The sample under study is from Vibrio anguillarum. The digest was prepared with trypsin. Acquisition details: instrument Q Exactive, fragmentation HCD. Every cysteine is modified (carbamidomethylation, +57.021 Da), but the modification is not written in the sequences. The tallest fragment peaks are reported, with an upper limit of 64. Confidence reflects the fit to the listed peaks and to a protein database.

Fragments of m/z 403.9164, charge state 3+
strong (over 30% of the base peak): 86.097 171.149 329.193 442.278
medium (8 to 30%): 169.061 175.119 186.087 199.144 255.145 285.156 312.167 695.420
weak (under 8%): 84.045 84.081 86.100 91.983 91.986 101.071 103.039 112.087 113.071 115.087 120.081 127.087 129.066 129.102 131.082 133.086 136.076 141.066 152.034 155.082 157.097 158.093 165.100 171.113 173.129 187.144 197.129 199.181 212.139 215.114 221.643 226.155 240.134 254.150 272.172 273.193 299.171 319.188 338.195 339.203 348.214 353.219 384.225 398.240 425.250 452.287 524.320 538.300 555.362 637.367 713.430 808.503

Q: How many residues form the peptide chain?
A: Number of residues: 12.

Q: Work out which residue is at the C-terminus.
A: Arginine, i.e. R.

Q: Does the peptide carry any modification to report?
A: No, nothing to report.

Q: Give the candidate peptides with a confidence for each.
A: VVGQLGTILGPR
Match probability: 99%
Also possible: n/a

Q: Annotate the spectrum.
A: 86.10 imm(L/I), 329.19 y3+, 171.15 a2+, 442.28 y4+, 186.09 int. GQ, 199.14 b2+, 175.12 y1+, 312.17 y3-NH3+, 695.42 y7-H2O+, 255.15 y2-NH3+, 285.16 int. VGQ, 101.07 imm(Q), 272.17 y2+, 158.09 y1-NH3+, 555.36 y5+, 808.50 y8-H2O+, 384.23 b4+, 129.10 int. VG-CO, 84.05 imm(Q-NH3), 713.43 y7+, 155.08 int. GP, 637.37 b7-H2O+, 221.64 y4++, 299.17 int. GQL, 127.09 int. GP-CO, 425.25 y4-NH3+, 171.11 int. LG, 348.21 y7-H2O++, 112.09 imm(R-NH3), 398.24 precursor-NH3+++, 165.10 y3++, 157.10 int. VG

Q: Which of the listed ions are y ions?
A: y1, y2, y3, y4, y5 and y7.